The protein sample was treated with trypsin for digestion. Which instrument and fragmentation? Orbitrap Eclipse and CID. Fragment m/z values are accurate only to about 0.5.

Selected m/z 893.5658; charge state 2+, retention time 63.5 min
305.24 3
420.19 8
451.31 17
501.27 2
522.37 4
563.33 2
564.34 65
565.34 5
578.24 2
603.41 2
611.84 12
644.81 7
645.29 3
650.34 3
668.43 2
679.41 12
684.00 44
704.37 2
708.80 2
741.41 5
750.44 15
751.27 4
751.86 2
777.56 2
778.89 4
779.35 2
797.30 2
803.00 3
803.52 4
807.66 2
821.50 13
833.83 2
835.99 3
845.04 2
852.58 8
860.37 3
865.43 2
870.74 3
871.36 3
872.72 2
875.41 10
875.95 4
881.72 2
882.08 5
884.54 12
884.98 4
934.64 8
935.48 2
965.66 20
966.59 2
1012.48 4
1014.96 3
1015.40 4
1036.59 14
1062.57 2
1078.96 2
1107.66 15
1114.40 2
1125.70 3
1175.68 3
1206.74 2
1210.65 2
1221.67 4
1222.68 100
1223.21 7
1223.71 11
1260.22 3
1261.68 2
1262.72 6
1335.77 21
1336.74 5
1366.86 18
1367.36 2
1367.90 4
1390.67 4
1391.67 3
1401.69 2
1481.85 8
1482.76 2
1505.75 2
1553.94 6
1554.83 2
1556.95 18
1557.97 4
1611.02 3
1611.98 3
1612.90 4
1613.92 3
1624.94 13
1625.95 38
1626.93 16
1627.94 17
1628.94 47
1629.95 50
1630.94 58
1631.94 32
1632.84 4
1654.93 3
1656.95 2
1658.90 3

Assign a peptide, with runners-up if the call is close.
[TMTpro]-DK[TMTpro]LAADLK[TMTpro] [firm, 99%]

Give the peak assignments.
b1	420.19
y1	451.31
y2	564.34
y2 iso1	565.34
b6^2	611.84
y3	679.41
y7^2	684.00
y4	750.44
y4 iso1	751.27
y5-H2O	803.52
y5	821.50
b2	852.58
parent-H2O^2	884.54
y6	934.64
y6 iso1	935.48
b3	965.66
b3 iso1	966.59
b4	1036.59
b5	1107.66
b6	1222.68
b7	1335.77
b7 iso1	1336.74
y7	1366.86

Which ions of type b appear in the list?
b1, b2, b3, b4, b5, b6 and b7.